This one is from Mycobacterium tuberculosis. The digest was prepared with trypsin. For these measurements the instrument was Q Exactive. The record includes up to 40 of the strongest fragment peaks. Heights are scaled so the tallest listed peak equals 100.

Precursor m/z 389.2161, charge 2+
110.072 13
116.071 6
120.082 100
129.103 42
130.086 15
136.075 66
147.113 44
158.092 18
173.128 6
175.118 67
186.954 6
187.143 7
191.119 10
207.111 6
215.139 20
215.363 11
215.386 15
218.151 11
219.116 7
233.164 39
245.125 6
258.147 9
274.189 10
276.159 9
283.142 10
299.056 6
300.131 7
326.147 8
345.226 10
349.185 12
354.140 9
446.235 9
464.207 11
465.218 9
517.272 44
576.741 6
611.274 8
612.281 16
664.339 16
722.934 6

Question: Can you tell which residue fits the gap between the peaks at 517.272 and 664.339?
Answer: Here the gap is 147.067, a match for phenylalanine (F) with its residue mass of 147.068.

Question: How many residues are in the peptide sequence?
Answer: Length: 8 residues.

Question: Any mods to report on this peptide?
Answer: No, none.

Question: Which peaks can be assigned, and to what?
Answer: 147.113 (y1), 218.151 (y2), 517.272 (y6), 664.339 (y7), 446.235 (b5), 129.103 (y1-H2O), 130.086 (y1-NH3), 233.164 (a2), 300.131 (internal AGGN), 120.082 (F immonium)

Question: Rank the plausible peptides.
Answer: LFAGGNAK [0.99]